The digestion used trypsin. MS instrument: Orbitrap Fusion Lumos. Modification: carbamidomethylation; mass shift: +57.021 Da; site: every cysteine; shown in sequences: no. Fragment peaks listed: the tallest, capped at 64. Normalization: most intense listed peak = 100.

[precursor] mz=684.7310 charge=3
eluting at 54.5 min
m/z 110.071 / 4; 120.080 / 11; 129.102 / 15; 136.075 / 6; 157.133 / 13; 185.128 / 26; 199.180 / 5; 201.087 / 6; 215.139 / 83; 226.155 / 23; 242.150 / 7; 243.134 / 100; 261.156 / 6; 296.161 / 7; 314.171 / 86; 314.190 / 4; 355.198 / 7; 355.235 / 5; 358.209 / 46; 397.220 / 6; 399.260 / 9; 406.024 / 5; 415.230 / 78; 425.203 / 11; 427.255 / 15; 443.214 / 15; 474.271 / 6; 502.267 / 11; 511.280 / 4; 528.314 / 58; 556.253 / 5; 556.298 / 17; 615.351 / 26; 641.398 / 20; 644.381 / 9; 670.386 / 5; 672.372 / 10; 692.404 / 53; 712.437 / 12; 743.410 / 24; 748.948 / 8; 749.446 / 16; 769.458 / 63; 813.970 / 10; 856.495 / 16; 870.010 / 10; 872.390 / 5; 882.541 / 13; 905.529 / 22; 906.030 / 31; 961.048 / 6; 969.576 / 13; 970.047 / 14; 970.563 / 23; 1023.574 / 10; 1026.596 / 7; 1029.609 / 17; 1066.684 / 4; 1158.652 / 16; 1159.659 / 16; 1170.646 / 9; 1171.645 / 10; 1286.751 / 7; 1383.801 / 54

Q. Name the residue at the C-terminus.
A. Lysine, K.

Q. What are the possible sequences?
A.
1. IEALEIPKEFIGAIIGPGGK | 0.99

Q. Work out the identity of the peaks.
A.
b2: 243.134
b3: 314.171
a2: 215.139
y5: 415.230
y9: 769.458
y6: 528.314
y14: 1383.801
y14 2+: 692.404
y4: 358.209
y18 2+ isotope: 906.030
int PKEFI: 615.351
int AL: 185.128
int PK: 226.155
y18 2+: 905.529
y7: 641.398
b5: 556.298
y11: 1029.609
y12 isotope: 1159.659
y12: 1158.652
int EALE: 443.214
b4: 427.255
y1-H2O: 129.102
y19 2+: 970.047
y10: 882.541
int AL-CO: 157.133
y8: 712.437
imm F: 120.080
int PKEF: 502.267
b9: 1023.574
b10 isotope: 1171.645
int PKEFIG: 672.372
y17 2+: 870.010
a4: 399.260
b10: 1170.646
y15 2+: 748.948
precursor 2+: 1026.596
int IGA: 242.150
y13: 1286.751
int PKE: 355.198
b3-H2O: 296.161
int EA: 201.087
y19-H2O 2+: 961.048
y3: 261.156
int IGAI: 355.235

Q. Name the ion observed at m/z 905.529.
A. At m/z 905.529 the ion is y18 2+, which denotes the last 18 residues (ALEIPKEFIGAIIGPGGK), charge 2+.

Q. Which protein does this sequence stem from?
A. Polyribonucleotide nucleotidyltransferase (pnp, A0A2G9IGZ6), residues 565 to 584.

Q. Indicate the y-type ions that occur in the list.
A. y3, y4, y5, y6, y7, y8, y9, y10, y11, y12, y13, y14, y15, y17, y18 and y19.